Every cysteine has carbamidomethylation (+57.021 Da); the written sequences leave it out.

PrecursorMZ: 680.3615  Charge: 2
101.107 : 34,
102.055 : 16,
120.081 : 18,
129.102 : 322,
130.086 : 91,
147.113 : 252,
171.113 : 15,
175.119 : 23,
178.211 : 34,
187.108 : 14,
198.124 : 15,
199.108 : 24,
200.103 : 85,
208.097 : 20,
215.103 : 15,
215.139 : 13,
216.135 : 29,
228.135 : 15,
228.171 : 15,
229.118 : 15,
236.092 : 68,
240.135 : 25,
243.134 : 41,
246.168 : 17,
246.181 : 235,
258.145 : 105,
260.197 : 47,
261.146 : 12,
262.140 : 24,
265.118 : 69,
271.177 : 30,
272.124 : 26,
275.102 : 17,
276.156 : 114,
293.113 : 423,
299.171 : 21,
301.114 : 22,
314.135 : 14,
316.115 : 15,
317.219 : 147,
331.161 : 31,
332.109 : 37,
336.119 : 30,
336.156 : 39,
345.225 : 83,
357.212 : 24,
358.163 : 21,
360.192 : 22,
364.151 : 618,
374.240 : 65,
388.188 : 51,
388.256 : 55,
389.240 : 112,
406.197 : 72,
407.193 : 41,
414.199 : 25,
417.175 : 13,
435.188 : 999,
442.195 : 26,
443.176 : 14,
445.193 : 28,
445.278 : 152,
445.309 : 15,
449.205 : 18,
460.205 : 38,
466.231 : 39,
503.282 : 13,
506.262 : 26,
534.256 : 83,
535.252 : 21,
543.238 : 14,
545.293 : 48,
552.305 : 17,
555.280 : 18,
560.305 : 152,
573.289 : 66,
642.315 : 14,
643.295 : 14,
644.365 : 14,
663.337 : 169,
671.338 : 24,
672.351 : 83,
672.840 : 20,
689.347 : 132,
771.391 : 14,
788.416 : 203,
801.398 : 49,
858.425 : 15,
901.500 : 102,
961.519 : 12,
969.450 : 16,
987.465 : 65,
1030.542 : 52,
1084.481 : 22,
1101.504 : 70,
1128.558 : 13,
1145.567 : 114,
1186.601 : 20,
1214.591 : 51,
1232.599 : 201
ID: TIEN(+0.98)LRDQLEK
Match confidence: high
Mods: deamidation on N4
Calculated monoisotopic mass: 1358.7042 Da
Matched intensity: 24%
Neutral mass: 1358.708 Da
Residues whose order the peaks leave open: T1-I2, E3-N4, R6-Q8
Peak labels:
129.102 y1-H2O
147.113 y1
788.416 y6
1145.567 y9
276.156 y2
389.240 y3
258.145 y2-H2O
901.500 y7
130.086 y1-NH3
534.256 b9-NH3^2
573.289 y9^2
101.107 imm(K)
442.195 b4-NH3
671.338 parent-H2O^2
555.280 b5-NH3
102.055 imm(E)
771.391 y6-NH3
215.139 b2
1128.558 y9-NH3

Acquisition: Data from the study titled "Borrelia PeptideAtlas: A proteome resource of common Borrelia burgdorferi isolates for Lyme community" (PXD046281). Taxon: Borreliella burgdorferi. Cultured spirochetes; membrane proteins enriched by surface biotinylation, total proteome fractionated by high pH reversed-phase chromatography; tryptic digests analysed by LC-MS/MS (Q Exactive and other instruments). Conditions of this sample: run type: fraction series; strain: B31-5A4; extract: total proteome, high pH reversed-phase fractionation; fraction: fraction 6.